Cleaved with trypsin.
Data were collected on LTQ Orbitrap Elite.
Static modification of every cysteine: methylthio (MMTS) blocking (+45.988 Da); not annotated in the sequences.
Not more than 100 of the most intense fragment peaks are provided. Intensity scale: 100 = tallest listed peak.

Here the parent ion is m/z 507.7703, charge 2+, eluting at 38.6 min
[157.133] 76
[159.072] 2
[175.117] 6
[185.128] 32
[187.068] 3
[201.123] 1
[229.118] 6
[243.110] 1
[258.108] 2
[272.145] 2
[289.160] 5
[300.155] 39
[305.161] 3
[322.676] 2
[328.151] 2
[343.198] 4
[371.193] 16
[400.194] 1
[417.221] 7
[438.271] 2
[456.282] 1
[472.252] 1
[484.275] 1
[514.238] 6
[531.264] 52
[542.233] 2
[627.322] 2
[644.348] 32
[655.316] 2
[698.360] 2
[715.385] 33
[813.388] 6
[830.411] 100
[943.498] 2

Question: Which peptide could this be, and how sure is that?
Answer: ALDAINQNR
Match confidence: confident, 99%
Close rivals: none

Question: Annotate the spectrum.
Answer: [(157.133, "a2"), (175.117, "y1"), (185.128, "b2"), (201.123, "internal LD-CO"), (229.118, "internal LD"), (243.110, "internal NQ"), (289.160, "y2"), (300.155, "b3"), (322.676, "y5++"), (343.198, "a4"), (371.193, "b4"), (400.194, "y3-NH3"), (417.221, "y3"), (456.282, "a5"), (472.252, "y8++"), (484.275, "b5"), (514.238, "y4-NH3"), (531.264, "y4"), (627.322, "y5-NH3"), (644.348, "y5"), (698.360, "y6-NH3"), (715.385, "y6"), (813.388, "y7-NH3"), (830.411, "y7"), (943.498, "y8")]

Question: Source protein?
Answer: Venom allergen/ancylostoma secreted protein-like 1 isoform 4 (G4XWW6), residues 35 to 43.